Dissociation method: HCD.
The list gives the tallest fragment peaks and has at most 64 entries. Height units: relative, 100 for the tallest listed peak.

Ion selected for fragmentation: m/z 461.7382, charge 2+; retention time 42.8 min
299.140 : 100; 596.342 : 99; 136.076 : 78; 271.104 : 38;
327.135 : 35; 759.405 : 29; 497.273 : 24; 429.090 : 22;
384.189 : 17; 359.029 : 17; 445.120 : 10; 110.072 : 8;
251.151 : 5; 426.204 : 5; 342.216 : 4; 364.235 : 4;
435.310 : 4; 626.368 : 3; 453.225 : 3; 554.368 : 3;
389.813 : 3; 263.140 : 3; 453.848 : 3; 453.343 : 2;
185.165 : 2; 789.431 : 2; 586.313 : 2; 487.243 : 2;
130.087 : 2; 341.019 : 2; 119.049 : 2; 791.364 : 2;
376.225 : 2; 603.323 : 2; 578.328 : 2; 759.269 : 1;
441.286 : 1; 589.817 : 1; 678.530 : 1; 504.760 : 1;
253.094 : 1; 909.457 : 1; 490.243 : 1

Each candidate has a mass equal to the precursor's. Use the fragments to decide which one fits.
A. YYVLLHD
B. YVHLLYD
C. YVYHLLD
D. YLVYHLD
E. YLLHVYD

Answer: A

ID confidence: 0.99
Peak assignments: H immonium = 110.072, Y immonium = 136.076, internal LH = 251.151, y2-H2O = 253.094, internal YV = 263.140, y2 = 271.104, a2 = 299.140, b2 = 327.135, internal LLH = 364.235, internal YVL = 376.225, y3 = 384.189, b3 = 426.204, p-NH3(2+) = 453.225, y4 = 497.273, y5-H2O = 578.328, y5 = 596.342, y6 = 759.405, b6 = 789.431